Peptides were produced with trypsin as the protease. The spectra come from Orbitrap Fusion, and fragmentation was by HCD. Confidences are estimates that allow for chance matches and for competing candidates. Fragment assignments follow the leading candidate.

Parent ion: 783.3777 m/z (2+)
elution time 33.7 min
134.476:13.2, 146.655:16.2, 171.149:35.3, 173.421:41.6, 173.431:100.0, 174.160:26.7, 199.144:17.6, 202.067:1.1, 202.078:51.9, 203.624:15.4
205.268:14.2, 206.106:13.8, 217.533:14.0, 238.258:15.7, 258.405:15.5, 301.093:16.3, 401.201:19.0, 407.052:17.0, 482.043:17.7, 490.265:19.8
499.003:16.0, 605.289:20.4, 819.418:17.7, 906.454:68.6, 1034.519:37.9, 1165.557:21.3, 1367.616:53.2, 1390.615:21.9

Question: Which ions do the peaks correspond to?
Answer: 490.265 (y4) | 605.289 (y5 +D) | 819.418 (y7 +TL) | 906.454 (y8 +S) | 1034.519 (y9 +Q) | 1165.557 (y10 +M) | 1367.616 (y12 +DS) | 199.144 (b2 +VV) | 401.201 (b4 +DS) | 171.149 (a2)

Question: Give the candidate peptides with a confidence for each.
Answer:
1) VVDSMQSTLDSEVR (99%)

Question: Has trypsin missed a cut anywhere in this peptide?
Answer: None were missed.

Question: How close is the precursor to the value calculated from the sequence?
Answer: The expected m/z is 783.3774, making the error +0.4 ppm.

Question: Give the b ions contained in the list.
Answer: b2 and b4.

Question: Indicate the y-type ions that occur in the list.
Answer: y4, y5, y7, y8, y9, y10 and y12.